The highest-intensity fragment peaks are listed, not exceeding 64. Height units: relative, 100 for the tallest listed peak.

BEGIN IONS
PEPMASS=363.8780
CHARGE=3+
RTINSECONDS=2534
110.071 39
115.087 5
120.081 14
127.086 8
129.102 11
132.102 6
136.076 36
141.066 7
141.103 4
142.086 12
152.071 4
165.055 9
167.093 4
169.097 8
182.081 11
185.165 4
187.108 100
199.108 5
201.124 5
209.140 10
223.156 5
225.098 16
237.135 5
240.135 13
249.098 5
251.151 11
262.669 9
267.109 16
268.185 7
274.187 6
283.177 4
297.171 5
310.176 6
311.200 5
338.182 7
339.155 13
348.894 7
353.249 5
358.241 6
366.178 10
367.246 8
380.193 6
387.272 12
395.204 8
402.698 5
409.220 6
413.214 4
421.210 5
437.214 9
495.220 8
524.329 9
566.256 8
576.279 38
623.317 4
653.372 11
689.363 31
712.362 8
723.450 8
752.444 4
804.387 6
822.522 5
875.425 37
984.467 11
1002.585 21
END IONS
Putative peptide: SHLVEHVRI
ID confidence: very strong
Calculated mass: 1088.6091 Da
Precursor error: +2.8 ppm
Cleavages seen: 7 of 8
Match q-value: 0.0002
Source protein: Zinc finger protein 121 (ZNF121, P58317)
Measured neutral mass: 1088.612 Da
Residues whose order the peaks leave open: V7-R8
Assignments:
110.071 immonium H
1002.585 y8
225.098 b2
387.272 y3
653.372 y5
524.329 y4
262.669 y4^2
338.182 b3
132.102 y1
752.444 y6

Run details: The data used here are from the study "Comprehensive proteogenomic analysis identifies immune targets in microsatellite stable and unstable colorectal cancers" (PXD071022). The sample is from Homo sapiens. Recorded for this sample: material: primary tumor tissue (colon); clinical group: colorectal adenocarcinoma; extract: HLA class I peptides (W6/32 immunoprecipitation). Take into account that no protease digestion was applied to these peptides. Which instrument? Orbitrap Ascend.